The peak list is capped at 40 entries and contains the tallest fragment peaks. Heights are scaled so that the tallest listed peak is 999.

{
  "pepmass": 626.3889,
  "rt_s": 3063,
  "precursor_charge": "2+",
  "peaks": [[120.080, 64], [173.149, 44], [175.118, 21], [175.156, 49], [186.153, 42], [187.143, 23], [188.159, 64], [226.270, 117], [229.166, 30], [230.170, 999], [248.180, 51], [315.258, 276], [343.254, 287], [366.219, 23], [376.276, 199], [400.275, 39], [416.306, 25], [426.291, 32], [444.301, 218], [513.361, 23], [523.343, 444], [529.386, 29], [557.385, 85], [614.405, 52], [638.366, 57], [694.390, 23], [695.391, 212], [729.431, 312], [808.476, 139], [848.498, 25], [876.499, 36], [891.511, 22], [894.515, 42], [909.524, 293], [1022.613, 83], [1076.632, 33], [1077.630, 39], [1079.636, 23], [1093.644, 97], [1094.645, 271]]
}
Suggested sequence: [TMT6plex]-ITLGDFK[TMT6plex], 99%
PTMs: a TMT 6/10/11-plex tag on the N-terminus and a TMT 6/10/11-plex tag on K7
Precursor mass error: -0.6 ppm
Intensity explained: 76%
Bonds covered: 6 of 6
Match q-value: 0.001
From protein: Segment polarity protein dishevelled homolog DVL-2 (DVL2, O14641)
Position in protein: 38-44
Precursor neutral mass: 1250.763 Da
Residues the ladder does not order: none
Peaks accounted for: 120.080: imm. F | 230.170: tag ion | 315.258: a1 | 343.254: b1 | 376.276: y1 | 416.306: a2 | 426.291: b2-H2O | 444.301: b2 | 523.343: y2 | 529.386: a3 | 557.385: b3 | 614.405: b4 | 638.366: y3 | 695.391: y4 | 729.431: b5 | 808.476: y5 | 876.499: b6 | 891.511: y6-H2O | 909.524: y6

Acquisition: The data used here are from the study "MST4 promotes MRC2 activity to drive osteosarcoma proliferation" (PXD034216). Material from Homo sapiens was analysed. Sample details: strain: SaOS-2; material: osteosarcoma cells; tmt mix: MST4 overexpression and empty vector control, three replicates each. Proteins were cut into peptides with trypsin. Acquisition details: instrument Orbitrap Fusion, fragmentation HCD.